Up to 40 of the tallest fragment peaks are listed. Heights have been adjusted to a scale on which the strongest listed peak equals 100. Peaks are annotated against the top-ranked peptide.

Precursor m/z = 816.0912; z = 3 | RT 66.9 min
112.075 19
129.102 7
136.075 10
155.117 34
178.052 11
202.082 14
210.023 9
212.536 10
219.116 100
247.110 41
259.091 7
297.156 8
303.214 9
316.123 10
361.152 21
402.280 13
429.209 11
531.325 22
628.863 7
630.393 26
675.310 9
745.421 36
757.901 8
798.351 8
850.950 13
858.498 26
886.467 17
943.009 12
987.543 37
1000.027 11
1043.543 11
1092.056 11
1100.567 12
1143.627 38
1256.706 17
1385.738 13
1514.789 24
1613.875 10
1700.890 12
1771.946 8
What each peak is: 303.214 -> y(2), 402.280 -> y(3), 531.325 -> y(4), 630.393 -> y(5), 745.421 -> y(6), 858.498 -> y(7), 987.543 -> y(8), 1143.627 -> y(9), 1256.706 -> y(10), 628.863 -> y(10)^2, 1385.738 -> y(11), 1514.789 -> y(12), 757.901 -> y(12)^2, 1613.875 -> y(13), 1700.890 -> y(14), 850.950 -> y(14)^2, 1771.946 -> y(15), 886.467 -> y(15)^2, 943.009 -> y(16)^2, 1000.027 -> y(17)^2, 1043.543 -> y(18)^2, 1100.567 -> y(19)^2, 247.110 -> b(2), 361.152 -> b(3), 675.310 -> b(6), 129.102 -> y(1)-H2O, 1092.056 -> y(19)-NH3^2, 297.156 -> b(3)-CH4SO, 219.116 -> a(2), 202.082 -> NS internal, 259.091 -> EE internal, 316.123 -> NSN internal, 429.209 -> NSNL internal
Top candidate: M[Oxidation]VNSNLASVEELK[Formyl]EIDVEVRK [90%]
Modified residues: oxidation on M1 and formylation on K13
Theoretical neutral mass: 2445.2421 Da
Explained intensity: 86%
Bonds covered: 18 of 20
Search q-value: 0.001
Precursor neutral mass: 2445.252 Da
Order not shown by the fragments: M1-V2, R20-K21

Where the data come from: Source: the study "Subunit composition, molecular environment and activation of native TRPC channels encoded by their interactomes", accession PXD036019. Species listed for the study: Mus musculus and Rattus norvegicus. Sample details: material: brain plasma membrane-enriched fraction; genotype: TRPC1 knockout; treatment: affinity purification with anti-TRPC1 antibodies (1A+1B); extract: solubilised in ComplexioLyte CL-91. The digesting enzyme was trypsin.